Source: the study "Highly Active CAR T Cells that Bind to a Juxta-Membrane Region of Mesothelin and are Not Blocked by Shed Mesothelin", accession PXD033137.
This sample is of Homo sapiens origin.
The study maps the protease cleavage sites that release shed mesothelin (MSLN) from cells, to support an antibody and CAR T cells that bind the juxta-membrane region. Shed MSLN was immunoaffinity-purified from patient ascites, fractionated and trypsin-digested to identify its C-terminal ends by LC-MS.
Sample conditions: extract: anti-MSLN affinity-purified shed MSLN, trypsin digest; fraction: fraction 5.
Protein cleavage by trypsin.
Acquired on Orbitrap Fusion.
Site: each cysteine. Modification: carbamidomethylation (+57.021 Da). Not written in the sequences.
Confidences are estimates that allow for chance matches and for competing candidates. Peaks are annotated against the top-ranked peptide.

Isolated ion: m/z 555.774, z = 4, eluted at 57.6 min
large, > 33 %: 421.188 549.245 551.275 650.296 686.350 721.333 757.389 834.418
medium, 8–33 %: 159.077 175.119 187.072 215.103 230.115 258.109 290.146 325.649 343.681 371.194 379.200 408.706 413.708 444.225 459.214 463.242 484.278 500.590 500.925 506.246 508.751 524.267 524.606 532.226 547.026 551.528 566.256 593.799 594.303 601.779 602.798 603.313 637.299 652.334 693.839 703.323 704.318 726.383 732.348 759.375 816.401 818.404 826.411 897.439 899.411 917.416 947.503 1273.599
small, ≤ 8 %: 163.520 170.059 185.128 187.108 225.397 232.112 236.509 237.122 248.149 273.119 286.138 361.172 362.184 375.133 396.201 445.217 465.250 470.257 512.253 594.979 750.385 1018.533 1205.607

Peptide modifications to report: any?
No reportable modification.

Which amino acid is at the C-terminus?
Arginine, symbol R.

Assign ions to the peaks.
| m/z | ion |
|---|---|
| 175.119 | y1 +R |
| 290.146 | y2 +D |
| 421.188 | y3 +M |
| 549.245 | y4 +Q |
| 650.296 | y5 +T |
| 325.649 | y5^2 |
| 721.333 | y6 +A |
| 361.172 | y6^2 |
| 834.418 | y7 +L |
| 947.503 | y8 +L |
| 1018.533 | y9 +A |
| 602.798 | y11^2 +DA |
| 652.334 | y12^2 +V |
| 732.348 | y13^2 +C |
| 444.225 | b3 +KWE |
| 686.350 | b5 +LE |
| 343.681 | b5^2 |
| 757.389 | b6 +A |
| 379.200 | b6^2 |
| 917.416 | b7 +C |
| 459.214 | b7^2 |
| 508.751 | b8^2 +V |
| 566.256 | b9^2 +D |
| 601.779 | b10^2 +A |
| 1273.599 | b11 +A |
| 637.299 | b11^2 |
| 693.839 | b12^2 +L |
| 750.385 | b13^2 +L |
| 273.119 | y2-NH3 |
| 532.226 | y4-NH3 |
| 703.323 | y6-H2O |
| 816.401 | y7-H2O |
| 408.706 | y7-H2O^2 |
| 465.250 | y8-H2O^2 |
| 593.799 | y11-H2O^2 |
| 899.411 | b7-H2O |
| 551.275 | p-H2O^4 |
| 551.528 | p-NH3^4 |
| 159.077 | int(DA-CO) |
| 185.128 | int(AL) |
| 187.072 | int(DA) |
| 187.108 | int(VD-CO) |
| 215.103 | int(VD) |
| 230.115 | int(TQ) |
| 258.109 | int(DAA) |
| 286.138 | int(VDA) |
| 371.194 | int(DAAL) |
| 375.133 | int(CVD) |
| 594.303 | y11-H2O^2 13C |

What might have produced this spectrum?
KWELEACVDAALLATQMDR - 0.99

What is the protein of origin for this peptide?
Mesothelin (MSLN, Q13421), residues 320 to 338.

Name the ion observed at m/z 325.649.
The peak at m/z 325.649 is the ion y5^2, which here means the last 5 residues (TQMDR), charge 2+.

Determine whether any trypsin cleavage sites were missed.
1, on the C-terminal side of K1.